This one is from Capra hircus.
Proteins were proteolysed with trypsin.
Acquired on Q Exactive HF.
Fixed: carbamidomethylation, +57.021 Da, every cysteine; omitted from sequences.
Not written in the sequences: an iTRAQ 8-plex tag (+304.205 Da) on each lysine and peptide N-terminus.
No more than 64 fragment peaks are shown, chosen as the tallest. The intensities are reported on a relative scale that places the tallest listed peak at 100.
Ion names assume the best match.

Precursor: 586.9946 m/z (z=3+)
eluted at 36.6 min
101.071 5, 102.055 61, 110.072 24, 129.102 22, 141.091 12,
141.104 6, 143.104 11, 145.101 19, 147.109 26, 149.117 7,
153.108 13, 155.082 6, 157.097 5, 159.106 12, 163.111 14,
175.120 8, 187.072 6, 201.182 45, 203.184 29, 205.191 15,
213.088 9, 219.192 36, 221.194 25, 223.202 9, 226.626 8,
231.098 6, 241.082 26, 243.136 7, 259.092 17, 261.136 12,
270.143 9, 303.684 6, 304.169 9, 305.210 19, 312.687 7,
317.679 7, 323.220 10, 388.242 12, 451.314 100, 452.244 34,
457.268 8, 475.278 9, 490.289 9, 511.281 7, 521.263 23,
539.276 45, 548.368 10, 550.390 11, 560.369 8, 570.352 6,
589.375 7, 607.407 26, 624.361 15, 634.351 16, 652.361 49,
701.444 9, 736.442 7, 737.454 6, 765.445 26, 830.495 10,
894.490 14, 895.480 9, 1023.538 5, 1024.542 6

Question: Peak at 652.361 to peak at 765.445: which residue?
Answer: Difference 113.084, in line with leucine or isoleucine (L/I) (residue mass 113.084).

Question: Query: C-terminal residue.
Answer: Lysine, symbol K.

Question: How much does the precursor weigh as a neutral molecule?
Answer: 1757.962 Da; that is (m/z − 1.00728) times 3.

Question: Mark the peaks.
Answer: 451.314 y1 +K | 550.390 y2 +V | 607.407 y3 +G | 736.442 y4 +E | 452.244 b1 +M[Oxidation] | 539.276 b2 +S | 652.361 b3 +L | 765.445 b4 +I | 894.490 b5 +E | 1023.538 b6 +E | 475.278 b2-64 | 521.263 b2-18 | 634.351 b3-18 | 701.444 b4-64 | 511.281 a2 | 624.361 a3 | 737.454 a4 | 102.055 Imm-E | 305.210 cleaved tag | 1024.542 b6+i

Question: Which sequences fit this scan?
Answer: M[Oxidation]SLIEEEGVK
Estimated confidence: 99%

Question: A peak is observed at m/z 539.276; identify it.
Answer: The signal at m/z 539.276 corresponds to b2, namely the first 2 residues (MS), charge 1+.

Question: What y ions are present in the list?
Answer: y1, y2, y3 and y4.